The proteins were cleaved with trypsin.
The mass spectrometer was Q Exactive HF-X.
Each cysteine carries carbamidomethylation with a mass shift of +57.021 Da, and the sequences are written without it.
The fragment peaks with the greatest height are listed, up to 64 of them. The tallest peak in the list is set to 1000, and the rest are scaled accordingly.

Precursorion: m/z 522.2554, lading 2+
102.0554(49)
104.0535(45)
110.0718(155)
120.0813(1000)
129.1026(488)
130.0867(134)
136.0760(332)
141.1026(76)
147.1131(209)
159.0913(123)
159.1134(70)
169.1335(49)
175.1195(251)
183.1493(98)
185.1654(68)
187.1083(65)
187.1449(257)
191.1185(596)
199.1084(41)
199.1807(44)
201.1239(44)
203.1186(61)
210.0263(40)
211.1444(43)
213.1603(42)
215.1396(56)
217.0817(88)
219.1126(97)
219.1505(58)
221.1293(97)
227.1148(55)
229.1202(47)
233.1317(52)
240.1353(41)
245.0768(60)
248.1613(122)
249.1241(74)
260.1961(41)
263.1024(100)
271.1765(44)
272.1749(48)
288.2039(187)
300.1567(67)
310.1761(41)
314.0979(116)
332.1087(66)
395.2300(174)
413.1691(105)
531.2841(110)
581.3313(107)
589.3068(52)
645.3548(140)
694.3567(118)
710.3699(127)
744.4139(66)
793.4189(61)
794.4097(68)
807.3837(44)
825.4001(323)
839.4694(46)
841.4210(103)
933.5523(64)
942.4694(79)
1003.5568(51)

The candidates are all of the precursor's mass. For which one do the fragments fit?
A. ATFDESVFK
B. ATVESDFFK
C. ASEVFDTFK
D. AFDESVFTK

D, i.e. AFDESVFTK.

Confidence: almost certain, 99%
Interpreted peaks: imm. E 102.0554; imm. F 120.0813; y1-H2O 129.1026; y1-NH3 130.0867; y1 147.1131; a2 191.1185; b2 219.1126; y2 248.1613; internal-DES-H2O 314.0979; internal-DES 332.1087; y3 395.2300; y5 581.3313; y6 710.3699; y7-H2O 807.3837; y7 825.4001